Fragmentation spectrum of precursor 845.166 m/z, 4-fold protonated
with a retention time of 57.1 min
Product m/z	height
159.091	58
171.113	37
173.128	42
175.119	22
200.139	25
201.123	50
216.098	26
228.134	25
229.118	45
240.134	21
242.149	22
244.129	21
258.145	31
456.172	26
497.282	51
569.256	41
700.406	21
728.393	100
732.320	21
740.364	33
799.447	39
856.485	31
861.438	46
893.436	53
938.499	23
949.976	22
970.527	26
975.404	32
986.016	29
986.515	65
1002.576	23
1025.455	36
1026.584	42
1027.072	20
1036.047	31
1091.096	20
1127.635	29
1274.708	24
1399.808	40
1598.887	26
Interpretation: LGSSQNWDHIVNQIGM[Oxidation]FC[Carbamidomethyl]FTGLKPEQVQK (90%)
Calculated mass: 3376.6333 Da; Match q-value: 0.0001; Precursor neutral mass: 3376.635 Da; Residues whose order the peaks leave open: L1-G2, S4-Q13, G15-C18, G21-L22, P24-K29
Fragment assignments: y6 (728.393); y7 (856.485); y9 (1026.584); y10 (1127.635); y11 (1274.708); y15(2+) (893.436); y16(2+) (949.976); b2 (171.113); b3 (258.145); y15-CH4SO(2+) (861.438); b3-H2O (240.134); imm W (159.091)

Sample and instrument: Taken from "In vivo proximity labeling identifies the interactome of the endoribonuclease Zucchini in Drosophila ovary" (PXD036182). Derived from Drosophila melanogaster. TurboID proximity labeling in Drosophila ovaries was used to map the proximal proteome of the piRNA biogenesis endoribonuclease Zucchini (Zuc). Biotinylated peptides from ovaries expressing Zuc-TurboID were compared with a control TurboID construct, here a nuclear export signal (NES) TurboID. Proteins were digested with trypsin. Which instrument and fragmentation? Orbitrap Eclipse and HCD.